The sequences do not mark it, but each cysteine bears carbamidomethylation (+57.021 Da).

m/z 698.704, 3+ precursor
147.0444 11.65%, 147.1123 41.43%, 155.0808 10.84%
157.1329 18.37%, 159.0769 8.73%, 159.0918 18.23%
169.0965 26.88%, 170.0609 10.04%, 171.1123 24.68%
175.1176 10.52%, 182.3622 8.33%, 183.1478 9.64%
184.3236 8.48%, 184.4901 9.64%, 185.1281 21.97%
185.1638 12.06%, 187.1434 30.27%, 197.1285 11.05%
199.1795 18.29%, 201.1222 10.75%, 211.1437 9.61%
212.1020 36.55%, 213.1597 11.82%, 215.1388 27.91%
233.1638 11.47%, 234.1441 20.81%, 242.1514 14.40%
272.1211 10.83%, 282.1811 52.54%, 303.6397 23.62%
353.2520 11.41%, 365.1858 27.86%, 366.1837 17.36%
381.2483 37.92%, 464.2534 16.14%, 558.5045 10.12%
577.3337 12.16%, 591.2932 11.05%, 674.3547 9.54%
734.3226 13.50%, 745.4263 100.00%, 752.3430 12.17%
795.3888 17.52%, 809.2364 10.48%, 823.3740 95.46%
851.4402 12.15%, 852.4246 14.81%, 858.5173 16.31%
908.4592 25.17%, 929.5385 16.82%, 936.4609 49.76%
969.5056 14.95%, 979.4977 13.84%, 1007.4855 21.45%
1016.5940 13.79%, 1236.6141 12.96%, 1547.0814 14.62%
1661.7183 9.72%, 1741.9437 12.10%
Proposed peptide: unknown
Observed mass: 2093.090 Da

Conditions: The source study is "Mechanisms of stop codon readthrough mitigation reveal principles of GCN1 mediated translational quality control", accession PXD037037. Species in the dataset: Caenorhabditis elegans and Homo sapiens. Enzyme: trypsin. The measurements used Q Exactive HF as the mass spectrometer and HCD for fragmentation.